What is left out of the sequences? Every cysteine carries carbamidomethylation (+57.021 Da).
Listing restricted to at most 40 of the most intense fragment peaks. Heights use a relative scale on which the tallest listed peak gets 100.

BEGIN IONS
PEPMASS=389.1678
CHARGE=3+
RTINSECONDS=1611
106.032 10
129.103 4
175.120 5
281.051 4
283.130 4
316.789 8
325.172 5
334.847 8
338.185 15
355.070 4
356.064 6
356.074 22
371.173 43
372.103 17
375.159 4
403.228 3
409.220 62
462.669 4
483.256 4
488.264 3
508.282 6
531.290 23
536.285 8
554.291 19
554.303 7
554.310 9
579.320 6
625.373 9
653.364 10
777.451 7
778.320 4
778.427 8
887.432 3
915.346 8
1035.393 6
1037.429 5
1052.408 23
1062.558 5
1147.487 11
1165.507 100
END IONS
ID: unassigned
Measured neutral mass: 1164.482 Da

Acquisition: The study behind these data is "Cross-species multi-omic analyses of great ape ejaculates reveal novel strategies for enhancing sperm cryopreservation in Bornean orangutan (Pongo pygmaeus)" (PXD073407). Organisms in this study: Pan troglodytes and Pongo pygmaeus. The study asks why a chimpanzee sperm cryopreservation protocol works poorly for Bornean orangutans, comparing the ejaculates of the two species with lipidomics and proteomics. This proteomic dataset profiles sperm cells and seminal plasma from each species. Each sample was separated by SDS-PAGE and cut into four gel slices, which were analysed separately. The sample: material: seminal plasma. Proteins were digested with trypsin. For these measurements the instrument was Orbitrap Fusion.